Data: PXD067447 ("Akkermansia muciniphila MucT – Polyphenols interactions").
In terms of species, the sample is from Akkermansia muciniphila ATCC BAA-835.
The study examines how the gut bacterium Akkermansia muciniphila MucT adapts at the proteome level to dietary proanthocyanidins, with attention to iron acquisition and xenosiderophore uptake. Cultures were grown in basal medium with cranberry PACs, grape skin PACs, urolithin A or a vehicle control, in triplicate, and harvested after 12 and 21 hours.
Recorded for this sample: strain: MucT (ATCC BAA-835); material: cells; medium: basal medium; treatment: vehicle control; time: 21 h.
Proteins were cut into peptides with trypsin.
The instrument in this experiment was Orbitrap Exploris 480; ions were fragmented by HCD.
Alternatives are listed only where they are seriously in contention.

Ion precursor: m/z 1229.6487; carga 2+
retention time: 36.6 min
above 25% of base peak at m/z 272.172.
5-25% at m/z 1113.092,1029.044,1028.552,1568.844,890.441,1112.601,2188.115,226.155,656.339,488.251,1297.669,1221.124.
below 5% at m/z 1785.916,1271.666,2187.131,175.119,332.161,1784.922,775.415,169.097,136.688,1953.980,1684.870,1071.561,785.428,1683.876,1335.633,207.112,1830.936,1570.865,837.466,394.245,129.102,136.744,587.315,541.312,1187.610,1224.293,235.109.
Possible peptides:
- SFPAPKFDPTVTVSFHLTVDPR (0.99)
Modifications: none; Molecular formula: C115H172N28O32; Calculated monoisotopic mass: 2457.2692 Da; Precursor error: +5.5 ppm; Intensity explained: 72%; Order not fixed by the main ion series: S1-F2, P5-K6, P9-V11, T12-V13, S14-F15, H16-L17, T18-D20
Peak assignments:
m/z 169.097: int(PA)
m/z 175.119: y1
m/z 207.112: a2
m/z 226.155: int(PK)
m/z 235.109: b2
m/z 272.172: y2
m/z 332.161: b3
m/z 394.245: int(PAPK)
m/z 488.251: int(PKFD)
m/z 541.312: int(PAPKF)
m/z 587.315: y5
m/z 656.339: int(PAPKFD)
m/z 775.415: b7
m/z 837.466: y7
m/z 890.441: b8
m/z 1028.552: y18^2
m/z 1071.561: y9
m/z 1112.601: y20^2
m/z 1187.610: b11
m/z 1221.124: precursor-NH3^2
m/z 1271.666: y11
m/z 1568.844: y14
m/z 1683.876: y15
m/z 1684.870: y15 isotope
m/z 1830.936: y16
m/z 2187.131: b20